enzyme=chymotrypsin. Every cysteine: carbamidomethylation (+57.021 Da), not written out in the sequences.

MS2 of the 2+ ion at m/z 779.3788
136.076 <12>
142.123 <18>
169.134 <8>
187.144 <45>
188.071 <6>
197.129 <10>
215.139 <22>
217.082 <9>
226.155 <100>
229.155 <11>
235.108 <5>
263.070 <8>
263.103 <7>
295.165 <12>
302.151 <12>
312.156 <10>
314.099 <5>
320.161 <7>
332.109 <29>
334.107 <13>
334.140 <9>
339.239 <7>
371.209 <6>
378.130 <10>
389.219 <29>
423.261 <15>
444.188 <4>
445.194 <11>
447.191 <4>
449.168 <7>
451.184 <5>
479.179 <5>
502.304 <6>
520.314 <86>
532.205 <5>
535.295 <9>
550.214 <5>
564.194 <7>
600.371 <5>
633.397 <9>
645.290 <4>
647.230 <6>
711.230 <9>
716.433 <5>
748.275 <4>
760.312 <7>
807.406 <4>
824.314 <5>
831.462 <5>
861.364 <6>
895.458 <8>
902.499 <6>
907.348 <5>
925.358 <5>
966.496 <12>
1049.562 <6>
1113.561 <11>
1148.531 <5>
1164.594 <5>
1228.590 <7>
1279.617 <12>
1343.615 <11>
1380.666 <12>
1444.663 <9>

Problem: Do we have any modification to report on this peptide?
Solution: Yes (oxidation on M8).

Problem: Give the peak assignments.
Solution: 295.165 = y2 | 423.261 = y3 | 520.314 = y4 | 633.397 = y5 | 895.458 = y7 | 966.496 = y8 | 1113.561 = y9 | 1228.590 = y10 | 1343.615 = y11 | 1444.663 = y12 | 215.139 = b2 | 445.194 = b4 | 925.358 = b8 | 502.304 = y4-18 | 716.433 = y6-64 | 831.462 = y7-64 | 902.499 = y8-64 | 1049.562 = y9-64 | 1164.594 = y10-64 | 1279.617 = y11-64 | 1380.666 = y12-64 | 197.129 = b2-18 | 312.156 = b3-18 | 645.290 = b6-18 | 760.312 = b7-18 | 861.364 = b8-64 | 907.348 = b8-18 | 187.144 = a2 | 217.082 = internal TD | 226.155 = internal PK | 235.108 = internal DF-28 | 263.070 = internal DM[Oxidation] | 263.103 = internal DF | 314.099 = internal TDD-18 | 332.109 = internal TDD | 334.107 = internal ADM[Oxidation] | 334.140 = internal DFA | 339.239 = internal LPK | 378.130 = internal DDF | 389.219 = internal PKY | 447.191 = internal ADM[Oxidation]L | 449.168 = internal DDFA | 479.179 = internal TDDF | 136.076 = Y immonium

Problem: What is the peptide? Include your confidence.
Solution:
1. ITDDFADM[Oxidation]LPKYL (almost certain)